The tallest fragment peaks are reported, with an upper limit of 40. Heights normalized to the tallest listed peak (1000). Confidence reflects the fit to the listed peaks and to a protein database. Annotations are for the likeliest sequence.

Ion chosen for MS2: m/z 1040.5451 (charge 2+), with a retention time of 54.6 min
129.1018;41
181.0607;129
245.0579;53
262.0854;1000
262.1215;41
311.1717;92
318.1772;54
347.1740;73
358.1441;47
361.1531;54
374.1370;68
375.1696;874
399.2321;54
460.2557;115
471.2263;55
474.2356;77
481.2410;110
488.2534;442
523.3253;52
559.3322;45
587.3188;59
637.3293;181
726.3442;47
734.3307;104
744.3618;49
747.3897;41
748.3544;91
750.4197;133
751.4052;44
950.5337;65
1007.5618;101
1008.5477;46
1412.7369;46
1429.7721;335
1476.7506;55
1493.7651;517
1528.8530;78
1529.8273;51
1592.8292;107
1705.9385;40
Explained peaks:
  318.1772 y(3)
  481.2410 y(4)
  637.3293 y(6)
  750.4197 y(7)
  950.5337 y(9)
  1007.5618 y(10)
  1493.7651 y(14)
  747.3897 y(14)^2
  1592.8292 y(15)
  1705.9385 y(16)
  262.0854 b(2)
  375.1696 b(3)
  488.2534 b(4)
  587.3188 b(5)
  129.1018 y(1)-H2O
  1429.7721 y(14)-CH4SO
  1476.7506 y(14)-NH3
  245.0579 b(2)-NH3
  311.1717 b(3)-CH4SO
  358.1441 b(3)-NH3
  471.2263 b(4)-NH3
  523.3253 b(5)-CH4SO
  347.1740 a(3)
  460.2557 a(4)
  1008.5477 precursor-CH4SO^2
  374.1370 int PEM(+15.99)
ID: NM(+15.99)IIVPEM(+15.99)IGSIIGVYNGK
Conf.: 99%
Competing matches: none close
Elemental formula: C92H154N22O28S2 | Theoretical neutral mass: 2079.0744 Da | Stretches of unproven order: N1-M2, P6-I9, S11-I12, G14-V15, N17-K19

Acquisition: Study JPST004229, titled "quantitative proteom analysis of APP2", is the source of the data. The sample was taken from Arabidopsis thaliana. Proteins were proteolysed with trypsin. The spectra come from Orbitrap Exploris 480, and fragmentation was by HCD.